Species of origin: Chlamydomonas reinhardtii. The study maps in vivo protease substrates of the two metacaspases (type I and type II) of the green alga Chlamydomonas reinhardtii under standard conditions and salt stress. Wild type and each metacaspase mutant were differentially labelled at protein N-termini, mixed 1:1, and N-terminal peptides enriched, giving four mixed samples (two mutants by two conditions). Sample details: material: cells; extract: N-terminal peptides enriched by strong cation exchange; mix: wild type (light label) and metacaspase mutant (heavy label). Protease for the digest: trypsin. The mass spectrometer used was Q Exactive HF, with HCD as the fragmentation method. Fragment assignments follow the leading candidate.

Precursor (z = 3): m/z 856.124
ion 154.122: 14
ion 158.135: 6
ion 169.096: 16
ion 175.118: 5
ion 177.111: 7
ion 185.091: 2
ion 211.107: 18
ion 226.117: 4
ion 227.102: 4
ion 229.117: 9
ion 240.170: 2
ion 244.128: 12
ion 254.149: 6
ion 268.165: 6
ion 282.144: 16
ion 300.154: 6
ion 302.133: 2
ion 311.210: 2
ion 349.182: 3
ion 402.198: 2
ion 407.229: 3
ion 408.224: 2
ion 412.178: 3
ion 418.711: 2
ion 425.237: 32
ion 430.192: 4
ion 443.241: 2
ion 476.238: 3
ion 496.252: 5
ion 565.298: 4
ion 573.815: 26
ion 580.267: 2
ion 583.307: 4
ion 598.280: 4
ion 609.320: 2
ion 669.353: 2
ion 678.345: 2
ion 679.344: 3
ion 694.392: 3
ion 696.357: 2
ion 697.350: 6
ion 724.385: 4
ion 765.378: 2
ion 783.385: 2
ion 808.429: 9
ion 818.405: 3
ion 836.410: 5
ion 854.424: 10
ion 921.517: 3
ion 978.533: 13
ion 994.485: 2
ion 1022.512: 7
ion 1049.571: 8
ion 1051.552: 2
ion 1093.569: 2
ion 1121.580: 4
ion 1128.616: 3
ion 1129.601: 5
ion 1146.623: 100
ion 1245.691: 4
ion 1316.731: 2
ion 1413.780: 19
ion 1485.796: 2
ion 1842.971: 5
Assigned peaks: nothing assigned
What it could be: unknown